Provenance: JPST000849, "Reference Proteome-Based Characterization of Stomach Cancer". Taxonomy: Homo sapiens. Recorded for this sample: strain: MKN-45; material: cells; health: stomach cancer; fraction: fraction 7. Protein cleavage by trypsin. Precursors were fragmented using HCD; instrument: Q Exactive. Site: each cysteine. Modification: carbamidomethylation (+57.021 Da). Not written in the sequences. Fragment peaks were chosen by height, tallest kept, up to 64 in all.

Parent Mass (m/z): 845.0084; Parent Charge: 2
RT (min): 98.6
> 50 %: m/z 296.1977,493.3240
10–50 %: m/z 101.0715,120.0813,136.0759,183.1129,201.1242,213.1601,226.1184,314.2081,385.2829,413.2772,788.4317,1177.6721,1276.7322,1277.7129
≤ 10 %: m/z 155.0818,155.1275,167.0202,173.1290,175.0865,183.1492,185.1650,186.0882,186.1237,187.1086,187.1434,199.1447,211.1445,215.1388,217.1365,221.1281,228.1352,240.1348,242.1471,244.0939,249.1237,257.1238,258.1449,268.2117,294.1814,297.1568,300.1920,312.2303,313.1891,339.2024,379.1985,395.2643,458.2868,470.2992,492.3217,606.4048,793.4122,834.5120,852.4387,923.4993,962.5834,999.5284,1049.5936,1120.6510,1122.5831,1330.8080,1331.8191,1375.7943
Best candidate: VTLVVGASQDIIPQLK[Label:13C(6)15N(2)] (0.99)
Calculated mass: 1687.9964 Da
Mass error: +3.5 ppm
Intensity explained: 69%
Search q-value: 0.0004
From protein: Catechol O-methyltransferase (COMT, P21964)
Protein positions: 162-177
Protein's organism: Homo sapiens
Precursor neutral mass: 1688.002 Da
Marked peaks: y4 493.32, b3-H2O 296.20, y11 1177.67, b3 314.21, y12 1276.73, b4 413.28, int(PQ) 226.12, b2 201.12, b2-H2O 183.11, a4 385.28, imm(Q) 101.07, int(LV) 213.16, y5 606.40, int(IPQ) 339.20, int(VGA) 228.14, int(QD) 244.09, int(LV-CO) 185.17, int(IP) 211.14, y1 155.13, b4-H2O 395.26, y2 268.21, int(IP-CO) 183.15, int(VV) 199.14, y13 1375.79, y7 834.51, int(TL) 215.14, y10 1120.65, y8 962.58, int(TL-CO) 187.14, a2 173.13, int(LVV) 312.23